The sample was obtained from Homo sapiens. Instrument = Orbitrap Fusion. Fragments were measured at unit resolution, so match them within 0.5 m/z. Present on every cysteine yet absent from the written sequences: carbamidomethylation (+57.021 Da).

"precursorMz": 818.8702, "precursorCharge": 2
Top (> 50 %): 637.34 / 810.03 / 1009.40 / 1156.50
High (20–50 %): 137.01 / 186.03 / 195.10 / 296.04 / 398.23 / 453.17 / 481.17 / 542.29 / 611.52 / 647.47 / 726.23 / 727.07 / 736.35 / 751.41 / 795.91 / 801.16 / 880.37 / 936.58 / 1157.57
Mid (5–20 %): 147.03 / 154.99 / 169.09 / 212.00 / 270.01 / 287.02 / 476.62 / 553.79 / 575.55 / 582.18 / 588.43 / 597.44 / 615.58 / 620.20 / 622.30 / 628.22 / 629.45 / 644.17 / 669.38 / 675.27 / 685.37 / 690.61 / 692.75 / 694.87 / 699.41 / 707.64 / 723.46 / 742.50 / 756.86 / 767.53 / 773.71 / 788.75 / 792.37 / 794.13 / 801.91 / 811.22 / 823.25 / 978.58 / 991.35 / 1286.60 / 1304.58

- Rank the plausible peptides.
  GQTGHFEGSGHGSWGK[Label:13C(6)15N(2)]
Probability correct: 0.99
Other candidates: none close

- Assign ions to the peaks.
  810.03 [precursor-H2O^2], 1156.50 [y11], 1009.40 [y10], 647.47 [y12^2], 736.35 [y7], 1157.57 [y11 13C], 880.37 [y9], 453.17 [a5], 542.29 [y5], 481.17 [b5], 398.23 [y3], 186.03 [b2], 137.01 [y1-H2O], 726.23 [y14^2], 195.10 [y2-NH3], 287.02 [b3], 212.00 [y2], 620.20 [b13^2], 823.25 [y8], 270.01 [b3-NH3], 628.22 [b6], 154.99 [y1], 169.09 [b2-NH3]

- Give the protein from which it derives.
  E3 ubiquitin-protein ligase RNF10 (RNF10, Q8N5U6), residues 152 to 167.

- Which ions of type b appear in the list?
  b2, b3, b5, b6 and b13.

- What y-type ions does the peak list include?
  y1, y2, y3, y5, y7, y8, y9, y10, y11, y12 and y14.